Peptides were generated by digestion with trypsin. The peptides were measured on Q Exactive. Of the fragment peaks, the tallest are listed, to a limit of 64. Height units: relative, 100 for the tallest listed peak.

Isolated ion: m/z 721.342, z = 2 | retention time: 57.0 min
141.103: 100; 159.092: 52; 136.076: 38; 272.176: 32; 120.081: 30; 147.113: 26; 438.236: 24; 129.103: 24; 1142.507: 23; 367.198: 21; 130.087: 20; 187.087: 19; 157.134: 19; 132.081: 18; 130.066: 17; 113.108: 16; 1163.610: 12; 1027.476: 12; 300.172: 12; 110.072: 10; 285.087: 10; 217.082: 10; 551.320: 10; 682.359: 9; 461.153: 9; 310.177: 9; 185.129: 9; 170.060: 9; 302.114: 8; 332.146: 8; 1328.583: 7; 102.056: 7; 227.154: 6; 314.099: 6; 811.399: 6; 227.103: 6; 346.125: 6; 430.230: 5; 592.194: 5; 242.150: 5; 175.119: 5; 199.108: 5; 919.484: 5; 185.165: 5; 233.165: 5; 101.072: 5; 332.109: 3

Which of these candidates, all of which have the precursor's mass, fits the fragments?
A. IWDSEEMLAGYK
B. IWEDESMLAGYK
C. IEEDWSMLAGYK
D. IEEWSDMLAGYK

Result: A, IWDSEEMLAGYK. b and y ions matched to peaks: 11 for A, 9 for B, 7 for C and 7 for D.

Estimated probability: 99%
Explained peaks: imm. E at 102.056; y1-H2O+ at 129.103; y1-NH3+ at 130.087; imm. Y at 136.076; y1+ at 147.113; internal-LA-CO at 157.134; imm. W at 159.092; internal-LA at 185.129; internal-SE at 217.082; internal-LAG at 242.150; a2+ at 272.176; b2+ at 300.172; internal-WD at 302.114; y2+ at 310.177; internal-DSE-H2O at 314.099; internal-DSE at 332.109; internal-SEE at 346.125; y3+ at 367.198; y4+ at 438.236; internal-DSEE at 461.153; y5+ at 551.320; y6+ at 682.359; y7+ at 811.399; y9+ at 1027.476; y10+ at 1142.507; y11+ at 1328.583